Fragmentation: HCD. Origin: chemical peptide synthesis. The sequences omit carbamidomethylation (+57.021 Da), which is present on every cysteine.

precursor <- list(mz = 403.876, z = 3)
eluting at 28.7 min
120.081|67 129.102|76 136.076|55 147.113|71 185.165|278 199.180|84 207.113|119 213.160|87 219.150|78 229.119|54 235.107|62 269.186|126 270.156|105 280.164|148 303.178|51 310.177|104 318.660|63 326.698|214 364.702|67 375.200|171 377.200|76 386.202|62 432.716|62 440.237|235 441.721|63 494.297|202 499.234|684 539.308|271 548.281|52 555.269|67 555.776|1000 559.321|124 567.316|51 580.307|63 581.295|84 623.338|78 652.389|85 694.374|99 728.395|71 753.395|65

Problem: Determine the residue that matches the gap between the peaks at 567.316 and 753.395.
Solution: With a residue mass of 186.079, tryptophan (W) matches the gap of 186.079.

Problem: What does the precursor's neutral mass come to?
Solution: With 1.00728 as the proton mass, (m/z − 1.00728) × 3 = 1208.606 Da.

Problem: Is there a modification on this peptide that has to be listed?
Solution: No modification to report.

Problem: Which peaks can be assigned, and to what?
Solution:
* 147.113 = y1+
* 310.177 = y2+
* 567.316 = y4+
* 753.395 = y5+
* 377.200 = y5++
* 441.721 = y6++
* 499.234 = y7++
* 555.776 = y8++
* 213.160 = b2+
* 386.202 = b6++
* 129.102 = y1-H2O+
* 432.716 = y6-H2O++
* 185.165 = a2+
* 229.119 = internal LD
* 136.076 = immonium Y

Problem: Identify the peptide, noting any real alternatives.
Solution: VLDEWKEYK (99%)

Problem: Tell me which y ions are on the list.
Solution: y1, y2, y4, y5, y6, y7 and y8.

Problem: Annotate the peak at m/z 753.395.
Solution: m/z: 753.395 | Ion: y5+ | Description: the last 5 residues (WKEYK), charge 1+

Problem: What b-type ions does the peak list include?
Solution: b2 and b6.

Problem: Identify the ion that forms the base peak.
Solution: Peak m/z 555.776 -> y8++: the last 8 residues (LDEWKEYK), charge 2+.